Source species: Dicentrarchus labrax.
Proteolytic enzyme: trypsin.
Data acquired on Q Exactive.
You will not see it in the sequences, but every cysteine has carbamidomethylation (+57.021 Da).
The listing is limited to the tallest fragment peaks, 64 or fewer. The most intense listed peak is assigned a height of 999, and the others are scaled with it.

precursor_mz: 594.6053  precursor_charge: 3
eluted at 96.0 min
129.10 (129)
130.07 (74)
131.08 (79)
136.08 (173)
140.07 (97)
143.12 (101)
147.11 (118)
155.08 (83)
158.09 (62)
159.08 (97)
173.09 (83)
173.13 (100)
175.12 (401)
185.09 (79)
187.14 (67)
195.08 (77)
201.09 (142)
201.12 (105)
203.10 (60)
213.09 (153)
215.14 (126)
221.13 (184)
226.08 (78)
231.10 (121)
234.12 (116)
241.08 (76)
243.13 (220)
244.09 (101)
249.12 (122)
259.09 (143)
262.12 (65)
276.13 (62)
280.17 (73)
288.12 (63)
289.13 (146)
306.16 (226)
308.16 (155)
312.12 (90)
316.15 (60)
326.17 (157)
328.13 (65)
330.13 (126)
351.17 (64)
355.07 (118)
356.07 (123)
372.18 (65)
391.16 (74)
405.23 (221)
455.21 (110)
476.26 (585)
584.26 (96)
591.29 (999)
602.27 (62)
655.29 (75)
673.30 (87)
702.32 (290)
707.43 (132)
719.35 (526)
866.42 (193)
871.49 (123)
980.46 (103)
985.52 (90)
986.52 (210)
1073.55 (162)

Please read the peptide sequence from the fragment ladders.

The precursor ion (m/z 594.6053, charge 3+) has a neutral mass of 1780.794 Da.

y ladder, read from the C-terminal end, beginning with water plus a proton (19.018):
y1 175.12: +156.10 = R
y2 306.16: +131.04 = M
y3 405.23: +99.07 = V
y4 476.26: +71.03 = A
y5 591.29: +115.03 = D
y6 719.35: +128.06 = Q
y7 866.42: +147.07 = F
y8 980.46: +114.04 = N
Gap between the last y ion and the whole peptide (MH+): 801.34 = residues not identified by this step

With a proton (1.007) as the starting point, the b ladder from the N-terminus reads:
b2 231.10: +230.09 = a gap (could be E + T, or M + V, in either order)
b? 602.27: +371.17 = residues not identified by this step
b? 673.30: +71.03 = A

From b 673.30, y 980.46 and the neutral mass: 129.05 = E

Sequence with mass gaps: (230.09 Da)(371.17 Da)AENFQDAVMR.

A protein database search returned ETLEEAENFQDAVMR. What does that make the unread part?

- ET: calculated 230.090, observed 230.09
- LEE: calculated 371.169, observed 371.17
Its calculated mass is 1780.794 Da, and the precursor gives 1780.794.

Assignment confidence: 99%
Peak labels: 158.09 is y1-NH3, 173.09 is internal EA-CO, 175.12 is y1, 187.14 is internal TL-CO, 201.09 is internal EA, 203.10 is a2, 213.09 is b2-H2O, 215.14 is internal TL, 226.08 is internal EN-H2O, 231.10 is b2, 234.12 is internal NF-CO, 241.08 is internal EE-H2O, 243.13 is internal LE, 244.09 is internal EN, 259.09 is internal EE, 262.12 is internal NF, 276.13 is internal FQ, 289.13 is y2-NH3, 306.16 is y2, 312.12 is internal EEA-H2O, 326.17 is b3-H2O, 330.13 is internal EEA, 351.17 is y6-H2O 2+, 372.18 is internal LEE, 391.16 is internal ENF, 405.23 is y3, 455.21 is b4-H2O, 476.26 is y4, 584.26 is b5-H2O, 591.29 is y5, 602.27 is b5, 655.29 is y11 2+, 673.30 is b6, 702.32 is y6-NH3, 719.35 is y6, 866.42 is y7, 980.46 is y8